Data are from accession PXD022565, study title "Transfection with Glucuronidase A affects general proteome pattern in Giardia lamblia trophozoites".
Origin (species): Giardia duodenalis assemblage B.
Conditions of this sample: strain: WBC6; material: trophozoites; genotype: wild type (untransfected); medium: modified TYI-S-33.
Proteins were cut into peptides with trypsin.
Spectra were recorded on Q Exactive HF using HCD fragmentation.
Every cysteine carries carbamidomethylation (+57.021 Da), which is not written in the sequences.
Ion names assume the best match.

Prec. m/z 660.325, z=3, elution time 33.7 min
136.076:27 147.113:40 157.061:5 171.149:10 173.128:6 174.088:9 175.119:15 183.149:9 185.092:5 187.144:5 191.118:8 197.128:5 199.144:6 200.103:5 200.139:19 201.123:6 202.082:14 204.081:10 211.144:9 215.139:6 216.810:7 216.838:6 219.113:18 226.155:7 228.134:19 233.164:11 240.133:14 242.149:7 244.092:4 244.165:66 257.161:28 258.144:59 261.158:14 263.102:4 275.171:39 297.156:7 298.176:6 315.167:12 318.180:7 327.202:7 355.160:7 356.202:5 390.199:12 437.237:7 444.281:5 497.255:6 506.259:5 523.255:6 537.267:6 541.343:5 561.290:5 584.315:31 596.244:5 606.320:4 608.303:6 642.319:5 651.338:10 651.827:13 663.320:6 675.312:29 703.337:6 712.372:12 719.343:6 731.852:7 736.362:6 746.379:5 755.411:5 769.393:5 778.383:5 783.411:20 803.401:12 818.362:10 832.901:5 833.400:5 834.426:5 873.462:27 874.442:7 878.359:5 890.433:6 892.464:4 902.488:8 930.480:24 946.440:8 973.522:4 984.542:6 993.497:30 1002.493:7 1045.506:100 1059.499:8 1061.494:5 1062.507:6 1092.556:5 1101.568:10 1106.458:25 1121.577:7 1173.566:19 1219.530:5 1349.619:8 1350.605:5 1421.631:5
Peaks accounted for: y(1) 147.113; a(2) 174.088; b(2) 202.082; y(2)-H2O 226.155; y(2) 244.165; b(3)-H2O 297.156; b(3) 315.167; y(4) 506.259; y(14)^2 675.312; y(15)^2 731.852; y(17)^2 832.901; y(17)^2+i 833.400; y(14) 1349.619
Peptide call: NSLTTLPMGGGKGGSDFDPK - very likely, 90%
Molecular formula: C84H135N23O30S
Calculated monoisotopic mass: 1977.9466 Da
Share of listed intensity explained: 18%
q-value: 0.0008